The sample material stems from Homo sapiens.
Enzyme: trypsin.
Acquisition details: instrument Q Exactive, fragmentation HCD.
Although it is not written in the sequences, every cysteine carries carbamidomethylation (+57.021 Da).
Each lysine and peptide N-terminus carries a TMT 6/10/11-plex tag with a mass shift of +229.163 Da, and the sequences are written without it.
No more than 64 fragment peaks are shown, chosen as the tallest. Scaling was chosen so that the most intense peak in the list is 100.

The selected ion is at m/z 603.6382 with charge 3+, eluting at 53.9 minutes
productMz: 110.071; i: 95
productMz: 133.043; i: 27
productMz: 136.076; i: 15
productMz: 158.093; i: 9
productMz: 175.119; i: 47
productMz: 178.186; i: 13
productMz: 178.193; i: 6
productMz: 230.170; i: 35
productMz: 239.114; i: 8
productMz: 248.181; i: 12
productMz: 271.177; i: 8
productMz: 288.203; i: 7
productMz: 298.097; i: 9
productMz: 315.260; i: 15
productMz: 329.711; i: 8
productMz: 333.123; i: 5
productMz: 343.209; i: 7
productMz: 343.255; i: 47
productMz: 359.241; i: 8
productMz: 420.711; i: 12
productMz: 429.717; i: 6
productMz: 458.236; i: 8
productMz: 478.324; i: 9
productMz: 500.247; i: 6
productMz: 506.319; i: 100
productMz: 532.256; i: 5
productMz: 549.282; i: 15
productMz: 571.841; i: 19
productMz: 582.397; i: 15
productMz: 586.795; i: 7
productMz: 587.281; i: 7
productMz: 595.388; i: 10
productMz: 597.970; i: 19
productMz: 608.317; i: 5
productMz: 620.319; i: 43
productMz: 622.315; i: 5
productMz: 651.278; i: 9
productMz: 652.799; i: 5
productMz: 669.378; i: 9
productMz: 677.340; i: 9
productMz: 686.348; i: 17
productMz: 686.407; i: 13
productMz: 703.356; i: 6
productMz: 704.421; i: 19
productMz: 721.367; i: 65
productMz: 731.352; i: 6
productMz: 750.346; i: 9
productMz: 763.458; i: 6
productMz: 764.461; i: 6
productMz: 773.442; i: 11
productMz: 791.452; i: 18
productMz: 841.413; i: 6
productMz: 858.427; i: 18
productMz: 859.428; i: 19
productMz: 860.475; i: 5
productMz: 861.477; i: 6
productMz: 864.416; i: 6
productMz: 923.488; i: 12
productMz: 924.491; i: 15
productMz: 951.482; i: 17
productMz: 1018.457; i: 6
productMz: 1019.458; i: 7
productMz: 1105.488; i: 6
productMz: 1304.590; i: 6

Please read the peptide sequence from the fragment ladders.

Neutral mass 1807.893 Da (precursor m/z 603.6382, 3+).

Take water plus a proton (19.018) as the start and read the y series from the C-terminus:
y1 175.119: +156.101 = R
y2 288.203: +113.084 = L/I
y4 549.282: +261.079 = possibly C(+57.02) + T, or M(+15.99) + N (order not shown)
y5 620.319: +71.037 = A
y6 721.367: +101.048 = T
y7 858.427: +137.060 = H
y8 1018.457: +160.030 = C(+57.02)
y9 1105.488: +87.031 = S
Step from the last y ion to MH+: 703.41 = a stretch that the mass alone does not identify

Series: b; read from: N-terminus; start: a proton (1.007):
b1 343.255: +342.248 = L/I with the terminal +229.16
b2 506.319: +163.064 = Y
b4 704.421: +198.102 = possibly P + T (order not shown)
b5 791.452: +87.031 = S
b6 951.482: +160.030 = C(+57.02)

What the steps support is LY<gap 198.102>SCHTA<gap 261.079>LR; they leave the rest open. Read L as L or I.

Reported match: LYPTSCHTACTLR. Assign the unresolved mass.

198.102 Da is PT, whose residues add up to 198.100.
261.079 Da is C[Carbamidomethyl]T, whose residues add up to 261.078.
Whole peptide: calculated 1807.891 Da, measured 1807.893.

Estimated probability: 99%
Matched peaks: y1 (175.12), y2 (288.20), y4 (549.28), y5 (620.32), y6 (721.37), y7 (858.43), y7++ (429.72), y8 (1018.46), y9 (1105.49), b1 (343.26), b2 (506.32), b4 (704.42), b5 (791.45), b6 (951.48), y1-NH3 (158.09), y2-NH3 (271.18), y4-NH3 (532.26), y6-H2O (703.36), y7-H2O++ (420.71), b4-H2O (686.41), b5-H2O (773.44), a1 (315.26), a2 (478.32), a5 (763.46), a6 (923.49), internal HT (239.11), internal CH (298.10), internal TAC (333.12), immonium H (110.07), immonium C(cam) (133.04), immonium Y (136.08), whole tag (230.17), y7 13C (859.43), y8 13C (1019.46)